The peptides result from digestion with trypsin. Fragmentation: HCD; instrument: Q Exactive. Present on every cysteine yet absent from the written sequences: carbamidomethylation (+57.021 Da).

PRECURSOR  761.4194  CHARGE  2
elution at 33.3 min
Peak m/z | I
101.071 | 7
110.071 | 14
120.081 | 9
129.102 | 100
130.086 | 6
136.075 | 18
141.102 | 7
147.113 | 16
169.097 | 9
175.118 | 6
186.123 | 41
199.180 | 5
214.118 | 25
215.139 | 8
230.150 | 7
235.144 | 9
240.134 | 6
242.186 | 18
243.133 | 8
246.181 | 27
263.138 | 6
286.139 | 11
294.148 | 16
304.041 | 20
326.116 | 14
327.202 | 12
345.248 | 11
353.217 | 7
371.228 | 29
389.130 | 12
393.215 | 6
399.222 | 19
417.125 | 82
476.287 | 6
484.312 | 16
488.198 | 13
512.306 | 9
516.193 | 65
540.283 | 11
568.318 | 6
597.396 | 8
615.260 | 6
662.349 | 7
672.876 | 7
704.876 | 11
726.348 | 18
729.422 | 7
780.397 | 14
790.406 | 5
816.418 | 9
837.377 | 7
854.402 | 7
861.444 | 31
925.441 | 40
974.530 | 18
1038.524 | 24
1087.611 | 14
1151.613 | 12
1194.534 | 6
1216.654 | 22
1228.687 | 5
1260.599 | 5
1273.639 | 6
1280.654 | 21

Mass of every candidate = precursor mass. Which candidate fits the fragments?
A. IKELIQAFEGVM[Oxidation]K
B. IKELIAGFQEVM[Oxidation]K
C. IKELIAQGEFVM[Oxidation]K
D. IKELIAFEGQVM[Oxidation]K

IKELIAQGEFVM[Oxidation]K, labeled C.

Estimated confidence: 99%
Peak annotations: imm. Q 101.071, imm. F 120.081, y(1)-H2O+ 129.102, y(1)-NH3+ 130.086, y(1)+ 147.113, y(2)-CH4SO+ 230.150, b(2)+ 242.186, y(2)+ 294.148, b(3)-H2O+ 353.217, b(3)+ 371.228, y(3)+ 393.215, y(4)-CH4SO+ 476.287, b(4)+ 484.312, y(4)+ 540.283, b(5)+ 597.396, y(6)-CH4SO+ 662.349, y(12)-CH4SO++ 672.876, y(12)++ 704.876, y(6)+ 726.348, precursor-CH4SO++ 729.422, y(7)-CH4SO+ 790.406, y(7)-NH3+ 837.377, y(7)+ 854.402, y(8)-CH4SO+ 861.444, y(8)+ 925.441, y(9)-CH4SO+ 974.530, y(9)+ 1038.524, y(10)-CH4SO+ 1087.611, y(10)+ 1151.613, y(11)-CH4SO+ 1216.654, b(11)+ 1228.687, y(11)+ 1280.654